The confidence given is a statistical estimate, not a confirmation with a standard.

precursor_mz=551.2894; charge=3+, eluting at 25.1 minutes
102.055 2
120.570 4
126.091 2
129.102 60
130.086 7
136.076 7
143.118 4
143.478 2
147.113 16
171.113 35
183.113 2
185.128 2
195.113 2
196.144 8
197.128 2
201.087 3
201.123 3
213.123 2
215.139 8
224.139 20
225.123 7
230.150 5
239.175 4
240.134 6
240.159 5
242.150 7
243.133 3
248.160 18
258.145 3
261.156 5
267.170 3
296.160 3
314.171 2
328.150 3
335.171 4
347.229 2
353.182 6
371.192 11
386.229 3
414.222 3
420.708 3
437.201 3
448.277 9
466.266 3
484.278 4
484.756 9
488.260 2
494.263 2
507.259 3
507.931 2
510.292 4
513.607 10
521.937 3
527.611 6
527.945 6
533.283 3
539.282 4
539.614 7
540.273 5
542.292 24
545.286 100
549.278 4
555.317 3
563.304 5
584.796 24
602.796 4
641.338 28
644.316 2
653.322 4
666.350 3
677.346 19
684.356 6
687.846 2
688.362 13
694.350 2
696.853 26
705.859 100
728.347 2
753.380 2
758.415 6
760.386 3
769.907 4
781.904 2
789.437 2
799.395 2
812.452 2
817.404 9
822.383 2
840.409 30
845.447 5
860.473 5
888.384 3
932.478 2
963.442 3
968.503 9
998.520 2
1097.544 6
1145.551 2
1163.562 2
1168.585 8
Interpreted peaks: 102.055 immonium E; 129.102 y1-H2O; 130.086 y1-NH3; 136.076 immonium Y; 147.113 y1; 183.113 TV-H2O internal; 185.128 IA internal; 201.087 AE internal; 201.123 TV internal; 215.139 EI-CO internal; 224.139 b2-H2O; 225.123 b2-NH3; 230.150 y2-H2O; 240.134 KE-H2O internal; 242.150 b2; 243.133 EI internal; 248.160 y2; 258.145 KE internal; 296.160 EIA-H2O internal; 314.171 EIA internal; 347.229 y3; 353.182 b3-H2O; 371.192 b3; 420.708 y7++; 448.277 y4; 466.266 b4-H2O; 484.278 b4; 484.756 y8++; 488.260 b8++; 513.607 y13+++; 540.273 y9-H2O++; 545.286 b9++; 549.278 y9++; 555.317 b5; 563.304 y5; 584.796 y10++; 602.796 b10++; 641.338 y11++; 644.316 b11-H2O++; 653.322 b11++; 666.350 b6-H2O; 677.346 y6; 684.356 b6; 696.853 y12-H2O++; 705.859 y12++; 753.380 b13++; 769.907 y13++; 812.452 b7; 840.409 y7; 968.503 y8; 1097.544 y9; 1168.585 y10
Assignment: [+42.0106]-AKEIAEKYNDTVTK (75%)
Precursor neutral mass: 1650.846 Da

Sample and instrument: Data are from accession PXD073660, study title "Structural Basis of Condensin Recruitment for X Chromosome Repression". Source species: Caenorhabditis elegans. The sample: treatment: BS3 cross-linking; dose: 0.5 mM BS3; extract: in-gel trypsin digest of cross-linked bands. Protein cleavage by trypsin. MS/MS acquired on Orbitrap Ascend.